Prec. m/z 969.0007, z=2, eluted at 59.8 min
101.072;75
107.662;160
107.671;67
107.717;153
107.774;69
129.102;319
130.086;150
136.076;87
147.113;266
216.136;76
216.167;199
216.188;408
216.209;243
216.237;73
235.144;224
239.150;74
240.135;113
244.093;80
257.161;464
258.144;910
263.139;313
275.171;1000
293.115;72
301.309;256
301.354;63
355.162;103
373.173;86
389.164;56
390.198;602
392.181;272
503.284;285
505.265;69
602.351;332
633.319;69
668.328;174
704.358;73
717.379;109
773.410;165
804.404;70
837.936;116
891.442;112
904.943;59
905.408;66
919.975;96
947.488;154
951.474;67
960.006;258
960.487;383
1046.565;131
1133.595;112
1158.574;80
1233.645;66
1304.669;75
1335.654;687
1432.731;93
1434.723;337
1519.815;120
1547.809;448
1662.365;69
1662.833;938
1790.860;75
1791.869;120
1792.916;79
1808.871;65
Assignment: VYELQASRVSSDVIDQK (99%)
Chemical formula: C83H137N23O30 | Calculated mass: 1935.9902 Da | Mass error: -1.7 ppm | Source protein: Eukaryotic translation initiation factor 3 subunit L (Eif3l, Q8QZY1) | Location: 71-87 | Protein's organism: Mus musculus | Neutral mass: 1935.987 Da | Residues whose order the peaks leave open: V1-Y2, S7-R8
Explained peaks:
* 101.07 = imm(Q)
* 129.10 = y1-H2O
* 130.09 = y1-NH3
* 136.08 = imm(Y)
* 147.11 = y1
* 235.14 = a2
* 244.09 = int(DQ)
* 257.16 = y2-H2O
* 258.14 = y2-NH3
* 263.14 = b2
* 275.17 = y2
* 293.12 = int(YE)
* 373.17 = y3-NH3
* 389.16 = int(VSSD)
* 390.20 = y3
* 392.18 = b3
* 503.28 = y4
* 505.27 = b4
* 602.35 = y5
* 633.32 = b5
* 668.33 = b12++
* 704.36 = b6
* 717.38 = y6
* 773.41 = y14++
* 804.40 = y7
* 837.94 = y15++
* 891.44 = y8
* 947.49 = b8
* 960.01 = parent-H2O++
* 960.49 = parent-NH3++
* 1046.57 = b9
* 1133.60 = b10
* 1233.65 = y11
* 1304.67 = y12
* 1335.65 = b12
* 1432.73 = y13
* 1434.72 = b13
* 1519.82 = a14
* 1547.81 = b14
* 1662.83 = b15

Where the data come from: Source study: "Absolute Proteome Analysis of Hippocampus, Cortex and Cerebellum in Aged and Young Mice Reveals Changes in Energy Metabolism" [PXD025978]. Species: Mus musculus. Peptides were produced with trypsin as the protease. Acquisition: HCD on Q Exactive HF.